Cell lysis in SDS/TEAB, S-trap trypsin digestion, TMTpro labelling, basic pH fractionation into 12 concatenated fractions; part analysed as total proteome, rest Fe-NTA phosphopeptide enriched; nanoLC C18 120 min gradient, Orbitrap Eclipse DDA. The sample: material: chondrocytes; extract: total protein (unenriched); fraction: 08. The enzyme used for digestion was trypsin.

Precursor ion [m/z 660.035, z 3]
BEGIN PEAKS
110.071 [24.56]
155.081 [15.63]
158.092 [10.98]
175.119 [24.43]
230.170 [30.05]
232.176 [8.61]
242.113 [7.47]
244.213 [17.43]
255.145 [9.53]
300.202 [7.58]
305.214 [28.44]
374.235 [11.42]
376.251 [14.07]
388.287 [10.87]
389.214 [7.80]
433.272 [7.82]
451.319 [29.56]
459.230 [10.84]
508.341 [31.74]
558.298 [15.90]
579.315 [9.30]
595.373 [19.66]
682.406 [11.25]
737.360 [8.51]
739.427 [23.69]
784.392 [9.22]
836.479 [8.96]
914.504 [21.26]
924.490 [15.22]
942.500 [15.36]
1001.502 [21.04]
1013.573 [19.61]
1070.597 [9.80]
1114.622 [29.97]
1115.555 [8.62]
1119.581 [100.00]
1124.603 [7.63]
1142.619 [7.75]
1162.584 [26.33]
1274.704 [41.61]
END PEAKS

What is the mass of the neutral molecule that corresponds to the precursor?
It comes to 1977.083 Da, via (m/z − 1.00728) × 3.

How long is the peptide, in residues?
Peptide length = 17 residues.

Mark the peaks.
451.319 -> y1, 508.341 -> y2, 595.373 -> y3, 682.406 -> y4, 739.427 -> y5, 836.479 -> y6, 558.298 -> b5, 942.500 -> b9, 1142.619 -> b11, 924.490 -> b9-H2O, 1124.603 -> b11-H2O, 914.504 -> a9, 1114.622 -> a11, 242.113 -> internal-PGS, 305.214 -> cleaved tag

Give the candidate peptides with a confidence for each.
SSQVRPVSTVTPGSSGK[TMTpro]
Reliability: confident

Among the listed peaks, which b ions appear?
b5, b9 and b11.

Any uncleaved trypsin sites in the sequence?
No site was missed.

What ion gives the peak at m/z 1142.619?
For m/z 1142.619, the assignment is b11: the first 11 residues (SSQVRPVSTVT), charge 1+.